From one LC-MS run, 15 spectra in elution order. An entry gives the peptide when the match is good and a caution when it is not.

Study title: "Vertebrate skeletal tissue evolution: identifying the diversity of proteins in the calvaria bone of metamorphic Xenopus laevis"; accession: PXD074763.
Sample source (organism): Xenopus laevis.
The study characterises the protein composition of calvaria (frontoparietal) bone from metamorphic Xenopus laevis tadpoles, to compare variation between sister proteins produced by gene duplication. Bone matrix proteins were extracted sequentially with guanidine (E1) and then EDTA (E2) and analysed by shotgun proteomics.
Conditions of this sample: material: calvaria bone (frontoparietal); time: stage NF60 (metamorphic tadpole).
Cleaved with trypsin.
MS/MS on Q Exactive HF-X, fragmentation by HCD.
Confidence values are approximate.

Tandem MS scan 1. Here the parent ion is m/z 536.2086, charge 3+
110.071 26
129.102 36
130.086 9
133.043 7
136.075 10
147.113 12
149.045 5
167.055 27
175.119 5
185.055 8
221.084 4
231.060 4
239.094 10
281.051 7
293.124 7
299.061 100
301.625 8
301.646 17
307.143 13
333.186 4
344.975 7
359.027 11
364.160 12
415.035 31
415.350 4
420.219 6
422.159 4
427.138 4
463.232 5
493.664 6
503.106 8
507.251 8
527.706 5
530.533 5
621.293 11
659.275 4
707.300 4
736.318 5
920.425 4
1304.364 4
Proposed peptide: C(cam)EHFC(cam)HDNSSTGR, 0.99
Formula: C62H91N23O24S2; Precursor error: -0.6 ppm; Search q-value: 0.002; Precursor neutral mass: 1605.604 Da; Specificity: one end was not made by the enzyme
Annotated peaks:
mz,ion
110.07,H immonium
621.29,y6
507.25,y5
133.04,a1
420.22,y4
493.66,b7²⁺
736.32,y7
530.53,p-NH3³⁺
175.12,y1
427.14,b3
659.28,y11²⁺
333.19,y3

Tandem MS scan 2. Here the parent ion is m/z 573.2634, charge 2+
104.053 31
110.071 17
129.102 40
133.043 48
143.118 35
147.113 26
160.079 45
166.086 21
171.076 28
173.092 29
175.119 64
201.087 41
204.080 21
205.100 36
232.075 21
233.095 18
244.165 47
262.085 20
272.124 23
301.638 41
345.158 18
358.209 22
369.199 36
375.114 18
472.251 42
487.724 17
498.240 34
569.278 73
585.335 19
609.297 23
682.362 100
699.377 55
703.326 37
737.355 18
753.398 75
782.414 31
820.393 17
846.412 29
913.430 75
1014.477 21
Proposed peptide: MTC(cam)ALAEGHR, 0.99
Formula: C45H76N16O15S2; Precursor error: +0.4 ppm; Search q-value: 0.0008; Precursor neutral mass: 1144.512 Da; Specificity: one end was not made by the enzyme
Annotated peaks:
mz,ion
682.36,y6
753.40,y7
913.43,y8
569.28,y5
175.12,y1
133.04,C(cam) immonium
201.09,int. AE
369.20,y3
205.10,a2
498.24,y4
104.05,M immonium
173.09,int. AE-CO
232.08,int. C(cam)A
1014.48,y9
204.08,int. C(cam)A-CO
262.09,int. TC(cam)
375.11,b3-H2O
233.10,b2
345.16,int. C(cam)AL
110.07,H immonium

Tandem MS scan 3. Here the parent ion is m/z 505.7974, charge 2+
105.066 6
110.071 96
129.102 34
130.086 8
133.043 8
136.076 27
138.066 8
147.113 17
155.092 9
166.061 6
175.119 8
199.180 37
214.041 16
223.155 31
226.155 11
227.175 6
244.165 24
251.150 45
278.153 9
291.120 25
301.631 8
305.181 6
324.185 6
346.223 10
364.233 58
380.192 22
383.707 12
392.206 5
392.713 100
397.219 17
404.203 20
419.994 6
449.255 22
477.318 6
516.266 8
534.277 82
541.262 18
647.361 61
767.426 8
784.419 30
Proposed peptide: LLHLHH(ox)PK, 0.75 or other, 0.25
Precursor neutral mass: 1009.580 Da
Annotated peaks:
mz,ion
392.71,y6²⁺
110.07,H immonium
534.28,y4
647.36,y5
364.23,b3
251.15,int. LH
199.18,a2
129.10,y1-H2O
223.16,int. LH-CO
784.42,y6
291.12,int. HH(ox)
244.17,y2
449.26,y7²⁺
380.19,y3-NH3
404.20,int. LHH(ox)
541.26,int. HLHH(ox)
147.11,y1
397.22,y3
226.16,y2-H2O
346.22,b3-H2O
130.09,y1-NH3
767.43,b6
516.27,y4-H2O
324.19,y5²⁺
227.18,b2
477.32,b4

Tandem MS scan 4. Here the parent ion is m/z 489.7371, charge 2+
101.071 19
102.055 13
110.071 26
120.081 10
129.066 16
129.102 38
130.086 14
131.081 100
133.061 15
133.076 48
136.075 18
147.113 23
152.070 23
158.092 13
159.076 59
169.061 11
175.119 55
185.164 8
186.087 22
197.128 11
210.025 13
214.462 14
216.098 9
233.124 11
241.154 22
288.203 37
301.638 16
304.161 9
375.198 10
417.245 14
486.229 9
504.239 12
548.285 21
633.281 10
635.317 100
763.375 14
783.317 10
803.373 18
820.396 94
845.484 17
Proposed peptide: SAGQSMELR, 0.99
Formula: C38H67N13O15S; Precursor error: -0.4 ppm; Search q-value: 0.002; Precursor neutral mass: 977.460 Da; Specificity: one end was not made by the enzyme
Annotated peaks:
mz,ion
131.08,a2
635.32,y5
820.40,y7
159.08,b2
175.12,y1
288.20,y2
186.09,int. GQ
548.29,y4
101.07,Q immonium
803.37,y7-NH3
129.07,int. AG
417.25,y3
763.38,y6
158.09,y1-NH3
102.06,E immonium
216.10,b3

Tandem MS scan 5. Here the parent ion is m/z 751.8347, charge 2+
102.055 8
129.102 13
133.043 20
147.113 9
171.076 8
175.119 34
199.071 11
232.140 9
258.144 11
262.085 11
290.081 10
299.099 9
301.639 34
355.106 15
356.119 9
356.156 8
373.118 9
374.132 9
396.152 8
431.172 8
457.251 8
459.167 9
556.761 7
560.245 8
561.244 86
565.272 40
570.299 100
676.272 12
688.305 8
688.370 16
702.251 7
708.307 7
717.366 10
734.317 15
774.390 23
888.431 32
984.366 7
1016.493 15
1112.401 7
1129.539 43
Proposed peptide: GDGGSP(ox)GANGFP(ox)GPAGR, 0.75 or other, 0.25
Precursor neutral mass: 1501.655 Da
Annotated peaks:
mz,ion
570.30,y6
1129.54,y12
565.27,y12²⁺
175.12,y1
888.43,y9
774.39,y8
1016.49,y11
717.37,y7
232.14,y2
356.12,b5-H2O
374.13,b5
457.25,y5
356.16,int. P(ox)GAN
560.25,int. P(ox)GANGF
171.08,int. P(ox)G
556.76,y12-NH3²⁺

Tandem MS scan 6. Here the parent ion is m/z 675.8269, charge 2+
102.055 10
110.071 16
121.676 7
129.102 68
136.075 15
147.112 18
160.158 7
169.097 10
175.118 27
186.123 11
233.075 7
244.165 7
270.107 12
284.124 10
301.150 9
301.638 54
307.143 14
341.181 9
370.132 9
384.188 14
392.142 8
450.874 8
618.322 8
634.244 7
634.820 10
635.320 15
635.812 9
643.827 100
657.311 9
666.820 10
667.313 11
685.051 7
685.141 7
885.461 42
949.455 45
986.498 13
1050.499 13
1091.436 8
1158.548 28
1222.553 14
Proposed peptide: KGDTPW(diox)QAM(ox)LR, 0.70 or KGDTP(ox)W(diox)QAMLR, 0.15 or other, 0.15
Same sequence; the site is what is uncertain.
Precursor neutral mass: 1349.639 Da
Annotated peaks (top candidate):
mz,ion
643.83,p-CH4SO²⁺
949.46,y7
885.46,y7-CH4SO
1158.55,y10-CH4SO
175.12,y1
384.19,b4-H2O
1222.55,y10
986.50,y8-CH4SO
1050.50,y8
186.12,b2
667.31,p-NH3²⁺
666.82,p-H2O²⁺
169.10,b2-NH3
284.12,b3-NH3
301.15,b3

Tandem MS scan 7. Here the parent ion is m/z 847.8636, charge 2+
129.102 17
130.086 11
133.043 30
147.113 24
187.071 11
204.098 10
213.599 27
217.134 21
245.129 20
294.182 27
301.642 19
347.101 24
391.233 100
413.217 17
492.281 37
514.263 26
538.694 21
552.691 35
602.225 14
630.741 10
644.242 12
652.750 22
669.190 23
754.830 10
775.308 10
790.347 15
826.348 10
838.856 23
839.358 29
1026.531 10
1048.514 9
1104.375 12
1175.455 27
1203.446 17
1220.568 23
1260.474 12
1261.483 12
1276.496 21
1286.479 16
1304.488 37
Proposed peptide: DAC(cam)QGDSGGPHVTPFK plus a sodium ion in place of a proton (+21.982 Da), site not determined, 0.90
Species: Xenopus laevis; Precursor neutral mass: 1693.713 Da
Annotated peaks:
mz,ion
391.23,y3
492.28,y4
1304.49,b13
552.69,b11²⁺
133.04,C(cam) immonium
839.36,p-H2O²⁺ 13C
294.18,y2
1175.46,a12
347.10,b3
147.11,y1
669.19,b6
838.86,p-H2O²⁺
1220.57,y12
652.75,b13²⁺
217.13,int. PF-CO
1276.50,a13
245.13,int. PF
129.10,y1-H2O
1203.45,b12
1286.48,b13-H2O
790.35,y15²⁺
602.23,b12²⁺
1104.38,b11
644.24,b13-NH3²⁺
187.07,b2
130.09,y1-NH3
1026.53,y10
754.83,y14²⁺

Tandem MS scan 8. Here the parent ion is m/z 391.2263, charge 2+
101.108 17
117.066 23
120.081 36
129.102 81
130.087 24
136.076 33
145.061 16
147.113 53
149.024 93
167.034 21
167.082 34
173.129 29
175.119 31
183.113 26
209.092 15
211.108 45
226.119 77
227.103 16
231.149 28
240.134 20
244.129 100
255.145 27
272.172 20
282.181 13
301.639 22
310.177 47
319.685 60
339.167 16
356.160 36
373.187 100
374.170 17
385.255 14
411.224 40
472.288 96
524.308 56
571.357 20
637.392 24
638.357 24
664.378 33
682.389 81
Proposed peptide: GSLLTYK, 0.99
Formula: C36H60N8O11; Precursor error: -0.1 ppm; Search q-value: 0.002; Precursor neutral mass: 780.438 Da; Specificity: one end was not made by the enzyme
Annotated peaks:
mz,ion
129.10,y1-H2O
524.31,y4
147.11,y1
310.18,y2
411.22,y3
136.08,Y immonium
637.39,y5
130.09,y1-NH3
117.07,a2
240.13,b3-H2O
101.11,K immonium
145.06,b2

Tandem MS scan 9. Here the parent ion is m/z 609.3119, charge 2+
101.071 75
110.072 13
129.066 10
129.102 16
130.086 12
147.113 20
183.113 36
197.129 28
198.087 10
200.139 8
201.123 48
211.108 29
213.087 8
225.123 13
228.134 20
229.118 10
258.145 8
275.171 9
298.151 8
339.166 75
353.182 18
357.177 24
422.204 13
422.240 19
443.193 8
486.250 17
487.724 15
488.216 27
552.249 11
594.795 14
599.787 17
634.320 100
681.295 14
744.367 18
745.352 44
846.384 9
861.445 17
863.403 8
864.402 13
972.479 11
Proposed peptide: EVQVQPDFQK, 0.99
Formula: C54H84N14O18; Precursor error: +0.4 ppm; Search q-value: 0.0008; Precursor neutral mass: 1216.609 Da; Specificity: one end was not made by the enzyme
Annotated peaks:
mz,ion
634.32,y5
339.17,b3-H2O
101.07,Q immonium
201.12,a2
745.35,y6-NH3
211.11,b2-H2O
488.22,int. QPDF
357.18,b3
228.13,int. VQ
147.11,y1
422.24,y3
744.37,y6-H2O
486.25,y8-H2O²⁺
861.45,y7
129.10,y1-H2O
130.09,y1-NH3
972.48,y8-NH3
229.12,b2
275.17,y2
213.09,int. PD
258.15,y2-NH3
200.14,int. VQ-CO

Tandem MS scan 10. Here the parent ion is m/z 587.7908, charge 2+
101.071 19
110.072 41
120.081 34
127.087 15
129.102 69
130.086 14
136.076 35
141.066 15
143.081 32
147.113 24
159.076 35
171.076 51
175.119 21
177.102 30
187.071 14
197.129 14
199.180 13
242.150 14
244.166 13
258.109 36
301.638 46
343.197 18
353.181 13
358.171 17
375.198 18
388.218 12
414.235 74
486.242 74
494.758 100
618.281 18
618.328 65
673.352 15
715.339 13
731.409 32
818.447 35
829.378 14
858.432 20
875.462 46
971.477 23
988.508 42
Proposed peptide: GEP(ox)GSIGFP(ox)GPK, 0.75 or other, 0.25
Precursor neutral mass: 1173.567 Da
Annotated peaks:
mz,ion
494.76,y10²⁺
414.24,y4
486.24,y10-NH3²⁺
129.10,y1-H2O
618.33,y6
171.08,int. P(ox)G
875.46,y9
988.51,y10
258.11,int. P(ox)GS
159.08,a2
818.45,y8
120.08,F immonium
143.08,int. P(ox)G-CO
731.41,y7
147.11,y1
971.48,y10-NH3
858.43,y9-NH3
130.09,y1-NH3
187.07,b2
244.17,y2

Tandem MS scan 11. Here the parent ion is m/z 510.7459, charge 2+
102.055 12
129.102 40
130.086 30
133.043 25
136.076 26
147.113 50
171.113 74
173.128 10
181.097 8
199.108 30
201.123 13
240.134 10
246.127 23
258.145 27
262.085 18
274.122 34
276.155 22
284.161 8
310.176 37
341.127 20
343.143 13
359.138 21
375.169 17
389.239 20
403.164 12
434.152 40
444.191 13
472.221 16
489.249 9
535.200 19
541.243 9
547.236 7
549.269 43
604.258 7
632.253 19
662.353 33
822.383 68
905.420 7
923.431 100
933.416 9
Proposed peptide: PTC(cam)LC(cam)IEK, 0.99
Formula: C42H73N11O14S2; Precursor error: -0.7 ppm; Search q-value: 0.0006; Precursor neutral mass: 1019.477 Da; Specificity: one end was not made by the enzyme
Annotated peaks:
mz,ion
923.43,y7
171.11,a2
822.38,y6
147.11,y1
549.27,y4
129.10,y1-H2O
434.15,int. C(cam)LC(cam)
274.12,int. C(cam)L
662.35,y5
130.09,y1-NH3
199.11,b2
258.15,y2-H2O
133.04,C(cam) immonium
246.13,int. C(cam)L-CO
276.16,y2
359.14,b3
389.24,y3
341.13,b3-H2O
535.20,int. TC(cam)LC(cam)
632.25,b5
262.09,int. TC(cam)
375.17,int. TC(cam)L
472.22,b4
102.06,E immonium
403.16,int. C(cam)IE
181.10,b2-H2O
547.24,int. C(cam)LC(cam)I
905.42,y7-H2O
604.26,a5

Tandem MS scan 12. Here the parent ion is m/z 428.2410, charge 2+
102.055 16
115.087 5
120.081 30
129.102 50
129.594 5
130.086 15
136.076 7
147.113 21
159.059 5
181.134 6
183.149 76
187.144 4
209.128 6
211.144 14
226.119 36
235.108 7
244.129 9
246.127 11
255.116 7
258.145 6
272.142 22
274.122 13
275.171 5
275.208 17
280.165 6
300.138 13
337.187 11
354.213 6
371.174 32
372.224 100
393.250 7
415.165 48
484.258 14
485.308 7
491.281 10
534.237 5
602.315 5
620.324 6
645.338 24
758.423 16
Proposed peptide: PIC(cam)IPQK, 0.99
Formula: C38H66N10O10S; Precursor error: -1.1 ppm; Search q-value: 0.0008; Species: Xenopus laevis; Precursor neutral mass: 854.467 Da; Specificity: one end was not made by the enzyme
Annotated peaks:
mz,ion
372.22,y3
183.15,a2
129.10,y1-H2O
226.12,int. PQ
371.17,b3
645.34,y5
147.11,y1
758.42,y6
130.09,y1-NH3
484.26,b4
211.14,b2
274.12,int. IC(cam)
246.13,int. IC(cam)-CO
485.31,y4
258.15,y2-NH3
354.21,y3-H2O
275.17,y2

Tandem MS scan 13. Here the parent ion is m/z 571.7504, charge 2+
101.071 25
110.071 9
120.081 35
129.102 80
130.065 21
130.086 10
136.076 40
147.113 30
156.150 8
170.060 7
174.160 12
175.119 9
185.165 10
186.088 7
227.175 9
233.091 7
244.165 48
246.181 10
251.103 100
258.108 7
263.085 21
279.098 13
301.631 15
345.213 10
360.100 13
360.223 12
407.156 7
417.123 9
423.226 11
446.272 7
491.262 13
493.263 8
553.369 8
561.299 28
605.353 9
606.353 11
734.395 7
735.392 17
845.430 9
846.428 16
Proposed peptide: C(pyrocam)FSGFDGNKK, 0.40 or other, 0.60
Precursor neutral mass: 1141.486 Da
Annotated peaks:
mz,ion
129.10,y1-H2O
120.08,F immonium
147.11,y1
561.30,y5
263.09,a2
360.10,b3-H2O
130.09,y1-NH3
417.12,b4-H2O
446.27,y4
407.16,int. SGFD

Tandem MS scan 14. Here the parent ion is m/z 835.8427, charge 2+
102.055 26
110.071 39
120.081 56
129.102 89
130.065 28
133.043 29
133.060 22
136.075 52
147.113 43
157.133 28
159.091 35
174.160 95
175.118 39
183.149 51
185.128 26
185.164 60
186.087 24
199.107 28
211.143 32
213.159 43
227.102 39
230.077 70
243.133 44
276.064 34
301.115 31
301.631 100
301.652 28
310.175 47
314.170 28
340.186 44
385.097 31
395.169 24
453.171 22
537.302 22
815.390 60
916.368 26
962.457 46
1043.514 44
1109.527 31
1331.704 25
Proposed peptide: DNGDC(cam)FFYDQVYK, 0.99
Formula: C75H99N17O25S; Precursor error: -0.6 ppm; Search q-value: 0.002; Precursor neutral mass: 1669.671 Da; Specificity: one end was not made by the enzyme
Annotated peaks:
mz,ion
129.10,y1-H2O
230.08,b2
815.39,y6
120.08,F immonium
136.08,Y immonium
310.18,y2
962.46,y7
147.11,y1
385.10,b4-NH3
1109.53,y8
133.04,C(cam) immonium
537.30,y4

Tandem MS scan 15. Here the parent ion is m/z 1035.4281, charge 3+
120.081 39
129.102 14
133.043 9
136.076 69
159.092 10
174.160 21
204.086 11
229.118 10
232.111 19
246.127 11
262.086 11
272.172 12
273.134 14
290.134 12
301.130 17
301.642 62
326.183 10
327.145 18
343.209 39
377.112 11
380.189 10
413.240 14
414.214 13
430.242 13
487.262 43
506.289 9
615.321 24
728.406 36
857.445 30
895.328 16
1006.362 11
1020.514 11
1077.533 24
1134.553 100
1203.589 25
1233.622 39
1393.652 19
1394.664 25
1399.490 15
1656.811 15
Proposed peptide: C(cam)LGDGDNYGATC(cam)DYFC(cam)VGGYELQGSPAR selected as M+2, 0.90
Formula: C130H188N36O47S3; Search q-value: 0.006; Species: Xenopus laevis; Precursor neutral mass: 3103.262 Da (M+2 peak)
Annotated peaks:
mz,ion
1134.55,y11
136.08,Y immonium
487.26,y5
120.08,F immonium
1233.62,y12
343.21,y3
728.41,y7
857.45,y8
1394.66,y13 13C
1077.53,y10
615.32,y6
1393.65,y13
895.33,b8
1399.49,b13
430.24,y4
1006.36,b10-NH3
246.13,a2
262.09,int. TC(cam)
1020.51,y9
377.11,int. TC(cam)D
326.18,y3-NH3
133.04,a1